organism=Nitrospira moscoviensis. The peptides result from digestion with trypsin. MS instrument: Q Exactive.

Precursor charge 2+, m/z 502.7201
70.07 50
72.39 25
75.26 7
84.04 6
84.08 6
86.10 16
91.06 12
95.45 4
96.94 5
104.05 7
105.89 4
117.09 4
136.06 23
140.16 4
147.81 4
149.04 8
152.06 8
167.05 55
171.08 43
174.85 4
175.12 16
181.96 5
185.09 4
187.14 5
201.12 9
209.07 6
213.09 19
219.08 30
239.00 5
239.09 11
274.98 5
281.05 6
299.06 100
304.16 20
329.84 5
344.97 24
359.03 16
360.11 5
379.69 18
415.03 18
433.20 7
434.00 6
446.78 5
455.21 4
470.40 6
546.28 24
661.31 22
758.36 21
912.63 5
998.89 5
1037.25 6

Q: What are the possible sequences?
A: DMPDIEER
Assignment confidence: high

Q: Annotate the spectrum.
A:
70.07  Imm-P
84.04  Imm-E-18
86.10  Imm-L/I
104.05  Imm-M
175.12  y1
219.08  a2
304.16  y2
379.69  y6(2+)
433.20  y3
455.21  PDIE internal
546.28  y4
661.31  y5
758.36  y6

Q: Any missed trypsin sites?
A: Zero missed sites.

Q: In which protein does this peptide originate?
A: Chromosomal replication initiator protein DnaA (dnaA, A0A0K2G696), residues 253 to 260.

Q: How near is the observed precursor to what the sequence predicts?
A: By calculation the m/z is 502.7213, which means an error of -2.4 ppm.